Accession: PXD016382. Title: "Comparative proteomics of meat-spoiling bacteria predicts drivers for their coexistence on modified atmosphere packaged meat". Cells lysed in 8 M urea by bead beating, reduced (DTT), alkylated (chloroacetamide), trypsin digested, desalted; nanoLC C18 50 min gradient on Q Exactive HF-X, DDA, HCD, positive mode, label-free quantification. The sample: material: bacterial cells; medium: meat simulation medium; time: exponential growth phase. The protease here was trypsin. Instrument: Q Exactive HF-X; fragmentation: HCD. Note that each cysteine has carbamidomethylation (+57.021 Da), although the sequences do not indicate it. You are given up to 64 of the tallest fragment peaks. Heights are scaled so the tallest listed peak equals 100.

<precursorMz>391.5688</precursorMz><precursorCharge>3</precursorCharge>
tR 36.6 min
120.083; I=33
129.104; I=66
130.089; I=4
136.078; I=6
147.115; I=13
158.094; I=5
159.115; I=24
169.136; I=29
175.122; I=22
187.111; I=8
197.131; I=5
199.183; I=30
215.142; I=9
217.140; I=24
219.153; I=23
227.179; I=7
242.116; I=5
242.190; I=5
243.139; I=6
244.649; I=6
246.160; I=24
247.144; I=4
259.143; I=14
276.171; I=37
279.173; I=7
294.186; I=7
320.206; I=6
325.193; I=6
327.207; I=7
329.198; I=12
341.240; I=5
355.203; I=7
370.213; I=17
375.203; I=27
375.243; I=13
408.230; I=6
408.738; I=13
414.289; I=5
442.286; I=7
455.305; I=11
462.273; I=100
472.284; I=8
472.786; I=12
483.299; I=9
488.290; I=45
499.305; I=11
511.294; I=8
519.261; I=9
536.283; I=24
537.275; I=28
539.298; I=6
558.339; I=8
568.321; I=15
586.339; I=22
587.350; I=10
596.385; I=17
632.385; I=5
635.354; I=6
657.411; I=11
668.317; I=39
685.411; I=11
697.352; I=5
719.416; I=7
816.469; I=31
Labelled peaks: 175.122: y1 +R, 246.160: y2 +A, 375.203: y3 +E, 488.290: y4 +I, 244.649: y4++, 294.186: y5++ +V, 329.198: b3 +RTA, 442.286: b4 +I, 499.305: b5 +G, 586.339: b6 +S, 685.411: b7 +V, 158.094: y1-NH3, 414.289: a4, 657.411: a7
Proposed peptides: {"RTAIGSVIEAR": "99%"}
Modified residues: none
Chemical formula: C49H89N17O16
Theoretical neutral mass: 1171.6673 Da
Mass error: +14.7 ppm
Cleavages seen: 8 of 10
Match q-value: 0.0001
From protein: Translation initiation factor IF-2 (infB, A0A1D2K5S3)
Location: 449-459
Observed mass: 1171.685 Da
Likely co-fragmented peptide: LIKPSGISVTR [z=3] - 227.179: b2, 276.171: y2, 375.243: y3, 462.273: y4, 596.385: b6, 632.385: y6, 719.416: y7, 816.469: y8